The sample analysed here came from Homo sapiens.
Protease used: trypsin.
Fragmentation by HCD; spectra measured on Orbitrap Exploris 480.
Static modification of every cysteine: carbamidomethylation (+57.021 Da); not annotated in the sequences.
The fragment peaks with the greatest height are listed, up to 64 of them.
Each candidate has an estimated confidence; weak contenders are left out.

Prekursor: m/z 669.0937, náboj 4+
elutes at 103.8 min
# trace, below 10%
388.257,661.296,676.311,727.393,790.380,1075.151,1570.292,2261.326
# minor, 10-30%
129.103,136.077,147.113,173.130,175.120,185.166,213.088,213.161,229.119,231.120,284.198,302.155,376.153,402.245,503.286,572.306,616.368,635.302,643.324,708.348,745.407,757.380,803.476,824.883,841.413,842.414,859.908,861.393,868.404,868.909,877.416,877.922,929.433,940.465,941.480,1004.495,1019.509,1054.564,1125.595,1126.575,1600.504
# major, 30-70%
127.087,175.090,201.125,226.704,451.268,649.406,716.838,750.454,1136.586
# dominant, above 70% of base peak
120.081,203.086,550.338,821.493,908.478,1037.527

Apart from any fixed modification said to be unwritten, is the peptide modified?
No modifications to list.

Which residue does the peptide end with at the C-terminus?
Arginine [R].

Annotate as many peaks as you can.
175.120 = y1, 451.268 = y3, 550.338 = y4, 649.406 = y5, 750.454 = y6, 821.493 = y7, 572.306 = b5, 757.380 = b7, 929.433 = b9, 635.302 = b12²⁺, 716.838 = b13²⁺, 790.380 = b14²⁺, 877.416 = b16²⁺, 803.476 = y7-H2O, 402.245 = y7-H2O²⁺, 1136.586 = b11-H2O, 824.883 = b15-H2O²⁺, 868.404 = b16-H2O²⁺, 868.909 = b16-NH3²⁺, 173.130 = int(TV-CO), 201.125 = int(TV), 213.088 = int(PD), 376.153 = int(PDY), 120.081 = F immonium, 136.077 = Y immonium, 877.922 = b16²⁺ iso1

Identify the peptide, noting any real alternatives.
KSENLGQGDKPDYFSSVATVVYLR
Confidence in the match: 99%

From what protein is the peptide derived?
Replication protein A 70 kDa DNA-binding subunit (RPA1, P27694), residues 449 to 472.

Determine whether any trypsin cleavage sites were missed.
1: after K1.

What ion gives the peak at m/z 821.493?
What appears at m/z 821.493 is y7, namely the last 7 residues (ATVVYLR), charge 1+.